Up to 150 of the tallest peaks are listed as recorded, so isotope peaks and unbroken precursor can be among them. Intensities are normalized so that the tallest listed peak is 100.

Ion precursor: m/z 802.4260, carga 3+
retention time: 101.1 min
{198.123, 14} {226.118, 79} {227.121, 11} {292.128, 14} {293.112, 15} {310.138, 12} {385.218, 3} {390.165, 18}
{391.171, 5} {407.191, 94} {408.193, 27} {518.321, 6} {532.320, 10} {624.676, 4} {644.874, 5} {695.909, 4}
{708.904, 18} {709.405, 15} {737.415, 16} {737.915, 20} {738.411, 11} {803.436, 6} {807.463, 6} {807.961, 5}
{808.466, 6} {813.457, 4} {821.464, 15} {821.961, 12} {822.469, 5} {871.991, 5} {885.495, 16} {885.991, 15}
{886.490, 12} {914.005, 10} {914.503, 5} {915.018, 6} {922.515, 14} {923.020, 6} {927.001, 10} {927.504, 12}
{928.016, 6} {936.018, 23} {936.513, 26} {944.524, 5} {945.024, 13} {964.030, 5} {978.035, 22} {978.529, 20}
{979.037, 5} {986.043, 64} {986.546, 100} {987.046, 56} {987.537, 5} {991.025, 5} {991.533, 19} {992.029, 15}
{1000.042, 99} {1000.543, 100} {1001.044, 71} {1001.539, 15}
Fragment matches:
310.138 → y2 +QY
407.191 → y3 +P
385.218 → b3 +RVE
532.320 → b9^2
644.874 → b12^2 +PGA
708.904 → b13^2 +Q
737.415 → b14^2 +G
821.464 → b16^2 +PA
885.495 → b17^2 +Q
936.018 → b18^2 +T
1000.042 → b19^2 +Q
292.128 → y2-H2O
293.112 → y2-NH3
390.165 → y3-NH3
927.001 → b18-H2O^2
991.533 → b19-NH3^2
198.123 → int(QP-CO)
226.118 → int(QP)
227.121 → int(QP) iso1
391.171 → y3-NH3 iso1
408.193 → y3 iso1
709.405 → b13^2 iso1
737.915 → b14^2 iso1
738.411 → b14^2 iso2
821.961 → b16^2 iso1
822.469 → b16^2 iso2
885.991 → b17^2 iso1
886.490 → b17^2 iso2
927.504 → b18-H2O^2 iso1
936.513 → b18^2 iso1
992.029 → b19-NH3^2 iso1
1000.543 → b19^2 iso1
1001.044 → b19^2 iso2
1001.539 → b19^2 iso3
Candidate peptides: {"RVEVNLRPVPGAQGPAQTQPQY": 0.90}
Modified residues: none
Mass error: -2.1 ppm
Intensity explained: 69%
Bonds covered: 10 of 21
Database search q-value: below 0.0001
Protein: OmpA-like domain-containing protein (PA0833, Q9I5A7)
Residues: 216-237
Measured neutral mass: 2404.256 Da

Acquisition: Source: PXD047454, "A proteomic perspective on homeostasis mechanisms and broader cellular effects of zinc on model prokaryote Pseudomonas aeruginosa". Source organism: Pseudomonas aeruginosa PAO1. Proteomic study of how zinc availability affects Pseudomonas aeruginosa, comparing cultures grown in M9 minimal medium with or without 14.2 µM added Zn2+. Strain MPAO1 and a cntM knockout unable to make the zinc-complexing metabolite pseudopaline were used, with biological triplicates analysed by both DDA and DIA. The enzyme used for digestion was trypsin. The measurements were made on Q Exactive.